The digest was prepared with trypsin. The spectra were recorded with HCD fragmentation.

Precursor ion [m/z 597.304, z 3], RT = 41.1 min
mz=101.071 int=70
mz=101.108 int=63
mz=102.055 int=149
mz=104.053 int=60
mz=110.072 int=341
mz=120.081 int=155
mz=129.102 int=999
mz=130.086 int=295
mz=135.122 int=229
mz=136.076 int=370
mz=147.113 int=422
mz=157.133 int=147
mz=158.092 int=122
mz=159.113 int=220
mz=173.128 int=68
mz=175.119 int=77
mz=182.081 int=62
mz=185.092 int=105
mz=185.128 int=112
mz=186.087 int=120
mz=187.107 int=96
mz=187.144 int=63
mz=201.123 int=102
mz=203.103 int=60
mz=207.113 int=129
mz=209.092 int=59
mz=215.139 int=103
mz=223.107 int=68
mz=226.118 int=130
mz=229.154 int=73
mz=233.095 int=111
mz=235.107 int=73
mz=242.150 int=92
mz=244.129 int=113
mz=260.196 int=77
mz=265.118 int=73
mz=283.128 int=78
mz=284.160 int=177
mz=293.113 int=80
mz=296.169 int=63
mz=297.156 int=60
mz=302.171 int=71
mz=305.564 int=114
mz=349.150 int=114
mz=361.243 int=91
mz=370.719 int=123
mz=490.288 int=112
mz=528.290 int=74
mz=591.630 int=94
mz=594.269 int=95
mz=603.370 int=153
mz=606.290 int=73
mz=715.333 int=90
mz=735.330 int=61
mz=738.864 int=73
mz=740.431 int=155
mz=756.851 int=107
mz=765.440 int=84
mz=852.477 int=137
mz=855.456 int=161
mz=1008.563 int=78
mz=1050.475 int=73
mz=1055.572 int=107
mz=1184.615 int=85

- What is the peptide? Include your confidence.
  1. KNAYEESLDHLETLK, probability 0.99

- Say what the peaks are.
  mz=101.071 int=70 [?]
mz=101.108 int=63 [a1]
mz=102.055 int=149 [immonium E]
mz=104.053 int=60 [?]
mz=110.072 int=341 [immonium H]
mz=120.081 int=155 [?]
mz=129.102 int=999 [y1-H2O]
mz=130.086 int=295 [y1-NH3]
mz=135.122 int=229 [?]
mz=136.076 int=370 [immonium Y]
mz=147.113 int=422 [y1]
mz=157.133 int=147 [?]
mz=158.092 int=122 [int(NA-CO)]
mz=159.113 int=220 [?]
mz=173.128 int=68 [int(SL-CO)]
mz=175.119 int=77 [?]
mz=182.081 int=62 [?]
mz=185.092 int=105 [?]
mz=185.128 int=112 [?]
mz=186.087 int=120 [int(NA)]
mz=187.107 int=96 [?]
mz=187.144 int=63 [int(TL-CO)]
mz=201.123 int=102 [int(SL)]
mz=203.103 int=60 [?]
mz=207.113 int=129 [int(AY-CO)]
mz=209.092 int=59 [?]
mz=215.139 int=103 [int(TL)]
mz=223.107 int=68 [?]
mz=226.118 int=130 [b2-NH3]
mz=229.154 int=73 [?]
mz=233.095 int=111 [?]
mz=235.107 int=73 [int(AY)]
mz=242.150 int=92 [?]
mz=244.129 int=113 [?]
mz=260.196 int=77 [y2]
mz=265.118 int=73 [int(YE-CO)]
mz=283.128 int=78 [?]
mz=284.160 int=177 [?]
mz=293.113 int=80 [int(YE)]
mz=296.169 int=63 [b3-H2O]
mz=297.156 int=60 [b3-NH3]
mz=302.171 int=71 [?]
mz=305.564 int=114 [?]
mz=349.150 int=114 [int(NAY)]
mz=361.243 int=91 [y3]
mz=370.719 int=123 [y6^2]
mz=490.288 int=112 [y4]
mz=528.290 int=74 [y9^2]
mz=591.630 int=94 [prec-NH3^3]
mz=594.269 int=95 [b10^2]
mz=603.370 int=153 [y5]
mz=606.290 int=73 [b5]
mz=715.333 int=90 [b12^2]
mz=735.330 int=61 [b6]
mz=738.864 int=73 [y12^2]
mz=740.431 int=155 [y6]
mz=756.851 int=107 [b13-H2O^2]
mz=765.440 int=84 [?]
mz=852.477 int=137 [?]
mz=855.456 int=161 [y7]
mz=1008.563 int=78 [?]
mz=1050.475 int=73 [b9]
mz=1055.572 int=107 [y9]
mz=1184.615 int=85 [y10]

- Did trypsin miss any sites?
  1, C-terminal to K1.

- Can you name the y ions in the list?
  y1, y2, y3, y4, y5, y6, y7, y9, y10 and y12.

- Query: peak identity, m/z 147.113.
  Identity of m/z 147.113: y1 - the last residue (K), charge 1+.

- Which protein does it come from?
  Myosin-1 (Myh1, Q5SX40), residues 1492 to 1506.